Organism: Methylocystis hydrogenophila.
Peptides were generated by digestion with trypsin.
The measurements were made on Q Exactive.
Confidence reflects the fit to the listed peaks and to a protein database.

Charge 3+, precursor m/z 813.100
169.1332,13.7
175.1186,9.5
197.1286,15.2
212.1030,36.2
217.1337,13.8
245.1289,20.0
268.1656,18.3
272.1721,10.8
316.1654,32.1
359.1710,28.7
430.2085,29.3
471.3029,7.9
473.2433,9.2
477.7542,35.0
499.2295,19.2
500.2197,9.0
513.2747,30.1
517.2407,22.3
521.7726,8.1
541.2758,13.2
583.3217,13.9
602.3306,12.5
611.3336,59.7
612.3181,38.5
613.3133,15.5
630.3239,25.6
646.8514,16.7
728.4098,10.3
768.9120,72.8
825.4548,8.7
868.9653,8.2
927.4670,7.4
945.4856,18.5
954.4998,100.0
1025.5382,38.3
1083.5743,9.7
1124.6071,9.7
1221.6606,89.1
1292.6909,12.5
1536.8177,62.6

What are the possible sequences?
SAIPNFASIPFAPVAPEQEAKPR
P(correct): 99%

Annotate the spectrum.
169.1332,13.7 internal PV-CO
175.1186,9.5 y1
197.1286,15.2 internal PV
212.1030,36.2 internal PN
217.1337,13.8 internal PF-CO
245.1289,20.0 internal PF
268.1656,18.3 internal APV
272.1721,10.8 y2
316.1654,32.1 internal PFA
359.1710,28.7 internal PNF
430.2085,29.3 internal PNFA
471.3029,7.9 y4
473.2433,9.2 unknown
477.7542,35.0 y8^2
499.2295,19.2 unknown
500.2197,9.0 unknown
513.2747,30.1 y9^2
517.2407,22.3 internal PNFAS
521.7726,8.1 unknown
541.2758,13.2 unknown
583.3217,13.9 y5-NH3
602.3306,12.5 y11-H2O^2
611.3336,59.7 y11^2
612.3181,38.5 b6-H2O
613.3133,15.5 unknown
630.3239,25.6 b6
646.8514,16.7 y12^2
728.4098,10.3 y6
768.9120,72.8 y14^2
825.4548,8.7 y15^2
868.9653,8.2 y16^2
927.4670,7.4 unknown
945.4856,18.5 unknown
954.4998,100.0 y8
1025.5382,38.3 y9
1083.5743,9.7 b21^2
1124.6071,9.7 y10
1221.6606,89.1 y11
1292.6909,12.5 y12
1536.8177,62.6 y14

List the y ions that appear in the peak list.
y1, y2, y4, y6, y8, y9, y10, y11, y12, y14, y15 and y16.